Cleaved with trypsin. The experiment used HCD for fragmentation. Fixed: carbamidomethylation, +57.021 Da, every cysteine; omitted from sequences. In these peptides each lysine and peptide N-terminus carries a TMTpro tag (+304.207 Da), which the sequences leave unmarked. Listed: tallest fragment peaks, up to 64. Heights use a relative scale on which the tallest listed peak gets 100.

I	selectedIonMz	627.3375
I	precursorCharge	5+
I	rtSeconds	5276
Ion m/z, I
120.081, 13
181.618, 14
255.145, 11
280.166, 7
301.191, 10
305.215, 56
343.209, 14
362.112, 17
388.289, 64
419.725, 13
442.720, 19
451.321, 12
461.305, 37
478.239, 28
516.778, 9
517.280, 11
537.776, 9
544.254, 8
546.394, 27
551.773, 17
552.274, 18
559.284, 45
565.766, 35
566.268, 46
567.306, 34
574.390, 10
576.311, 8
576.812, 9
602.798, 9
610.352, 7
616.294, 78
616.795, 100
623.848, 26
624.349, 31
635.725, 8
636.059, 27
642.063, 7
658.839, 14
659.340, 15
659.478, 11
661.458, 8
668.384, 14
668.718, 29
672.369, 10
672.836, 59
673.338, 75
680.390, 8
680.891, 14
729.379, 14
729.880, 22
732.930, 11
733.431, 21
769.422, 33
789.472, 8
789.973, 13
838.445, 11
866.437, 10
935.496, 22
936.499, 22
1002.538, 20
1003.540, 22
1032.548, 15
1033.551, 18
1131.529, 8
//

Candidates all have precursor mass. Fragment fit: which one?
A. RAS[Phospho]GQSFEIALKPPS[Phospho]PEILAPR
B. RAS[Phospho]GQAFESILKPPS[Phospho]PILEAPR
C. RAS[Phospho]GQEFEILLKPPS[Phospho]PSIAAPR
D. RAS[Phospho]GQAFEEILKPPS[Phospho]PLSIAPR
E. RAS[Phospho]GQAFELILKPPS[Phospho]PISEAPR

Option E: RAS[Phospho]GQAFELILKPPS[Phospho]PISEAPR.

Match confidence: 0.99
What each peak is: 120.081 = immonium F; 255.145 = y2-NH3+; 301.191 = b3-H3PO4++; 305.215 = tag ion; 343.209 = y3+; 362.112 = int(PPS[Phospho]); 419.725 = y8-H3PO4++; 442.720 = b5++; 478.239 = b6++; 516.778 = y10-H3PO4++; 517.280 = y10-H3PO4++ 13C; 551.773 = b7++; 552.274 = b7++ 13C; 559.284 = y5+; 565.766 = y10++; 566.268 = y10++ 13C; 567.306 = b8-H3PO4++; 616.294 = b8++; 616.795 = b8++ 13C; 623.848 = b9-H3PO4++; 624.349 = b9-H3PO4++ 13C; 659.478 = int(ILK); 668.384 = b12+++; 668.718 = b12+++ 13C; 672.369 = y6+; 672.836 = b9++; 673.338 = b9++ 13C; 680.390 = b10-H3PO4++; 729.379 = b10++; 729.880 = b10++ 13C; 732.930 = y11-H3PO4++; 769.422 = y7+; 789.472 = y12-H3PO4++; 789.973 = y12-H3PO4++ 13C; 935.496 = y9-H3PO4+; 936.499 = y9-H3PO4+ 13C; 1032.548 = y10-H3PO4+; 1033.551 = y10-H3PO4+ 13C